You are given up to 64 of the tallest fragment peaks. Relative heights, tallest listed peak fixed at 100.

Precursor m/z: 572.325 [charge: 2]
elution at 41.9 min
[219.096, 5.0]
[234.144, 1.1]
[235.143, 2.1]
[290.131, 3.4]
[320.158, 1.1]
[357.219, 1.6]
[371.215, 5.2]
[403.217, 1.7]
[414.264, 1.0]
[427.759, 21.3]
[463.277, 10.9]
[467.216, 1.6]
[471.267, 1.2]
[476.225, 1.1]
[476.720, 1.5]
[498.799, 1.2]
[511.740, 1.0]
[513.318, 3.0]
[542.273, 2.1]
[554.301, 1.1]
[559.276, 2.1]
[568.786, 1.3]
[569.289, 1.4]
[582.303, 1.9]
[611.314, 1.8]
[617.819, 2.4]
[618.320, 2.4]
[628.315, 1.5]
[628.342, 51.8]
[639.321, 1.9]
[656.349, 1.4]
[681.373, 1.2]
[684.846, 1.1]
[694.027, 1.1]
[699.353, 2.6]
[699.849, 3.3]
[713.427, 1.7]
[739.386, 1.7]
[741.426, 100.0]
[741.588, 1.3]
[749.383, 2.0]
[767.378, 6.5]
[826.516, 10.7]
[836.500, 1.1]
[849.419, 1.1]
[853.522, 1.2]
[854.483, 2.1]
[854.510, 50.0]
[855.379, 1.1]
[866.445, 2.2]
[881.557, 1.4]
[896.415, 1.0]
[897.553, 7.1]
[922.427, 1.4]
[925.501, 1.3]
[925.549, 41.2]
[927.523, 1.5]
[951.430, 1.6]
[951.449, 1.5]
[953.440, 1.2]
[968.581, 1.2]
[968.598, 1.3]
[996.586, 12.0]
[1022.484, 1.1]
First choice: RLTAADIIAAE
Reliability: 0.99
Runners-up: -
Modifications: none | Monoisotopic mass: 1142.6295 Da | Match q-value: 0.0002 | Precursor neutral mass: 1142.635 Da | Order not fixed by the main ion series: R1-A5
Matched peaks: 219.096: y(2); 290.131: y(3); 403.217: y(4); 513.318: b(5); 628.342: b(6); 741.426: b(7); 371.215: b(7)^2; 854.510: b(8); 427.759: b(8)^2; 925.549: b(9); 463.277: b(9)^2; 996.586: b(10); 498.799: b(10)^2; 611.314: b(6)-17; 836.500: b(8)-18; 713.427: a(7); 826.516: a(8); 897.553: a(9)

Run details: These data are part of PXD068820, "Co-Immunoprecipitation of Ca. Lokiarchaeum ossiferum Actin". Organism(s): Candidatus Lokiarchaeum ossiferum. The sample: material: formaldehyde-crosslinked cell lysate; treatment: IgG beads (control); extract: immunoprecipitation, on-bead digest. Digest: trypsin. The mass spectrometer used for acquisition was timsTOF HT.